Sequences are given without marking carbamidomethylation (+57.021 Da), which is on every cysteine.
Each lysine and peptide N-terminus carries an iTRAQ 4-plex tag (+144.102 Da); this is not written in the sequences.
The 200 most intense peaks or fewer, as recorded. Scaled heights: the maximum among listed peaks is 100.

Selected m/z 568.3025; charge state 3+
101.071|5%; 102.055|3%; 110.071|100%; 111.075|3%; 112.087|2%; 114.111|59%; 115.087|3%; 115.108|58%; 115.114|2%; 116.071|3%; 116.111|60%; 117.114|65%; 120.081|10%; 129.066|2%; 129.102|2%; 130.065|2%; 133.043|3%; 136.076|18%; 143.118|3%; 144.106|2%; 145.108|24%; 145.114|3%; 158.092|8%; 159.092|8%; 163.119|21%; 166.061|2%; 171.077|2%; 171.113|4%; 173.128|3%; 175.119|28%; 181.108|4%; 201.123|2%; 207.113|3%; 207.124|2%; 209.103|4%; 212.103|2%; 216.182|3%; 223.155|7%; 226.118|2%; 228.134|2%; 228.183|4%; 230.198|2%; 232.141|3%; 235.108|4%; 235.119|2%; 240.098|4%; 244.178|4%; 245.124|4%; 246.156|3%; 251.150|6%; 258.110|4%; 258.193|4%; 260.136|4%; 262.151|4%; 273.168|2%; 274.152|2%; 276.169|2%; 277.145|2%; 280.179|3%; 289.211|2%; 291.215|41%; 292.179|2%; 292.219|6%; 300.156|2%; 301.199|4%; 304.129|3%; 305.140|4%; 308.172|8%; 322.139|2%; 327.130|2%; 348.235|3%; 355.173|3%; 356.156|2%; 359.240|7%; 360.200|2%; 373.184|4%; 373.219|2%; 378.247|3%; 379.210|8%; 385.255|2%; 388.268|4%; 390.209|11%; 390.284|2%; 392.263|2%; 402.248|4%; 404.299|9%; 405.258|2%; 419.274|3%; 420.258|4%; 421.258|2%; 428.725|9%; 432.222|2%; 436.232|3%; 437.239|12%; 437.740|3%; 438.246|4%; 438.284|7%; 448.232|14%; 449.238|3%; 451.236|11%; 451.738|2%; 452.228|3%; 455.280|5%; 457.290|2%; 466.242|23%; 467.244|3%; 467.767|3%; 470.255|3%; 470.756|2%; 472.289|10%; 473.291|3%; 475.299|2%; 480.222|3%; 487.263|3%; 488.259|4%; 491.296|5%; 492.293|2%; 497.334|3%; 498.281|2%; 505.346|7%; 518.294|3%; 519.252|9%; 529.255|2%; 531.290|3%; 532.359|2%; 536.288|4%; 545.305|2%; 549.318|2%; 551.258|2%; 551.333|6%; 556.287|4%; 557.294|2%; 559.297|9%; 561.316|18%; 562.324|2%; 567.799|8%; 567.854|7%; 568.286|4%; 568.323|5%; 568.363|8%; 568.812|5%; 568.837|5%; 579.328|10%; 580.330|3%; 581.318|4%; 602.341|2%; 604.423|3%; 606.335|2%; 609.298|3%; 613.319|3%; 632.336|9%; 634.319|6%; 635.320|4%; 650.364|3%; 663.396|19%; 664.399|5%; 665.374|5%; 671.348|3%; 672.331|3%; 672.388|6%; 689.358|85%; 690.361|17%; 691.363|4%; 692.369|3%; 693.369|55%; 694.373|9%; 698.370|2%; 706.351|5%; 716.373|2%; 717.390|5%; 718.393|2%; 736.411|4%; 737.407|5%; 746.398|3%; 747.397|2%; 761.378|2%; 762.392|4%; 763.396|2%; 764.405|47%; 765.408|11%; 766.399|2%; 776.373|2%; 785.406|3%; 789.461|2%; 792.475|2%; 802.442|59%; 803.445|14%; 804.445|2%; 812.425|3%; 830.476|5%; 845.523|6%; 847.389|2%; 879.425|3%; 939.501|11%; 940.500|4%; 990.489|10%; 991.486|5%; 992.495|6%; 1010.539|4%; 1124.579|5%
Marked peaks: 175.119 = y1 +R | 262.151 = y2 +S | 390.209 = y3 +Q | 519.252 = y4 +E | 632.336 = y5 +I | 689.358 = y6 +G | 802.442 = y7 +L | 939.501 = y8 +H | 470.255 = y8^2+ | 1010.539 = y9 +A | 1124.579 = y10 +N | 698.370 = y13^2+ +ASI | 308.172 = b1 +Y | 379.210 = b2 +A | 466.242 = b3 +S | 579.328 = b4 +I | 693.369 = b5 +N | 764.405 = b6 +A | 451.236 = b7^2+ +H | 536.288 = b9^2+ +LG | 158.092 = y1-NH3 | 245.124 = y2-NH3 | 373.184 = y3-NH3 | 671.348 = y6-H2O | 672.331 = y6-NH3 | 448.232 = b3-H2O | 561.316 = b4-H2O | 746.398 = b6-H2O | 280.179 = a1 | 551.333 = a4 | 665.374 = a5 | 736.411 = a6 | 143.118 = LG-CO internal | 171.113 = LG internal | 173.128 = SI-CO internal | 181.108 = AH-CO internal | 201.123 = SI internal | 209.103 = AH internal | 223.155 = HL-CO internal | 228.134 = IN internal | 240.098 = EQ-H2O internal | 251.150 = HL internal | 258.110 = EQ internal | 300.156 = GIE internal | 421.258 = HLGI internal | 436.232 = INAH internal | 101.071 = Q immonium | 102.055 = E immonium | 110.071 = H immonium | 112.087 = R-NH3 immonium | 136.076 = Y immonium | 145.108 = cleaved tag | 114.111 = tag reporter | 115.108 = tag reporter | 115.114 = tag reporter | 116.111 = tag reporter | 117.114 = tag reporter | 111.075 = H immonium M+1 | 449.238 = b3-H2O M+1 | 451.738 = b7^2+ M+1 | 467.244 = b3 M+1 | 470.756 = y8^2+ M+1 | 562.324 = b4-H2O M+1 | 580.330 = b4 M+1 | 690.361 = y6 M+1 | 691.363 = y6 M+2 | 692.369 = y6 M+3 | 694.373 = b5 M+1 | 747.397 = b6-H2O M+1 | 765.408 = b6 M+1 | 803.445 = y7 M+1 | 804.445 = y7 M+2 | 940.500 = y8 M+1
Top hit: YASINAHLGIEQSR [99%]
Intensity explained: 65% | Protein: Casein kinase I isoform alpha (Csnk1a1, Q8BK63) | Neutral mass: 1701.886 Da | Stretches of unproven order: none

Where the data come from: Species sampled: Mus musculus. Sample conditions: material: sperm; itraq mix: Cmtm4 knockout and wild type. Digestion enzyme: trypsin. Source instrument: Q Exactive.